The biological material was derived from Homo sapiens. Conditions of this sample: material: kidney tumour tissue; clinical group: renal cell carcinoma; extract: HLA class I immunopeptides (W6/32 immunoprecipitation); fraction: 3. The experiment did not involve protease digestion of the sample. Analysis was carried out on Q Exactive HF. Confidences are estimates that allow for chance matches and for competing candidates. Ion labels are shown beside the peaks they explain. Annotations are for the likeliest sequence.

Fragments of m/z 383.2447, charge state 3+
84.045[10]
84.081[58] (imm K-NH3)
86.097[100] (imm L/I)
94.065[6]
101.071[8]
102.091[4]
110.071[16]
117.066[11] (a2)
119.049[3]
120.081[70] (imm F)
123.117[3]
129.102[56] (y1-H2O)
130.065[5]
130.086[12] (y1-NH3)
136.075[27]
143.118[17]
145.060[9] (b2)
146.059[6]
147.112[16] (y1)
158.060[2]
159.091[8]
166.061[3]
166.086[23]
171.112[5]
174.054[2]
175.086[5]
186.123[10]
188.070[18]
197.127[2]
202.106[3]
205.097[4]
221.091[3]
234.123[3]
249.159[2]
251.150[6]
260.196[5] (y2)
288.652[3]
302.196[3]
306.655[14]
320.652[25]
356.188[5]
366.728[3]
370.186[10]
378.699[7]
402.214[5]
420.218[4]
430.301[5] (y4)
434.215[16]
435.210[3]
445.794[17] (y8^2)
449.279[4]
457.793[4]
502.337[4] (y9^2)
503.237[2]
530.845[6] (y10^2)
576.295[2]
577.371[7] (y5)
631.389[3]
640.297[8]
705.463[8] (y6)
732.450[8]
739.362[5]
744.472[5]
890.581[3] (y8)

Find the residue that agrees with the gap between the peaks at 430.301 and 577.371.
Gap: 147.070 | Match: phenylalanine (F) | Residue mass: 147.068

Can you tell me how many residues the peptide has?
A total of 11 residues.

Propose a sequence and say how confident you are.
  SGIGKKFGLLK | near certain

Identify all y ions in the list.
y1, y2, y4, y5, y6, y8, y9 and y10.

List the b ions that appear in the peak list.
b2.